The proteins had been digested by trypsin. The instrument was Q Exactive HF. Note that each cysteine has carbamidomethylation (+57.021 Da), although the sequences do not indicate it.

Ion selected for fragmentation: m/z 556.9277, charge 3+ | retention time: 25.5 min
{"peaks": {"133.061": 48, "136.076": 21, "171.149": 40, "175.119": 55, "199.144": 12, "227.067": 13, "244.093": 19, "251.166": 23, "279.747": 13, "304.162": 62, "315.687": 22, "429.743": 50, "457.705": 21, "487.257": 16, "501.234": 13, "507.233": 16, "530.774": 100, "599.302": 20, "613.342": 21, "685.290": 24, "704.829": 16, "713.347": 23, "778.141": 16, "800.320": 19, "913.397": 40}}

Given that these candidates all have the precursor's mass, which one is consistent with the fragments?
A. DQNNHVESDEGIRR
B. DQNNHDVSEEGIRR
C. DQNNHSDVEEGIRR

C, namely DQNNHSDVEEGIRR. The b and y ions that match come to 7 for A, 7 for B and 9 for C.

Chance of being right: 99%
Labelled peaks:
- y1, 175.12
- b2-17, 227.07
- b2, 244.09
- y4^2+, 251.17
- y5^2+, 315.69
- y7^2+, 429.74
- y8^2+, 487.26
- y9^2+, 530.77
- y10^2+, 599.30
- y5-17, 613.34
- y12-17^2+, 704.83
- y12^2+, 713.35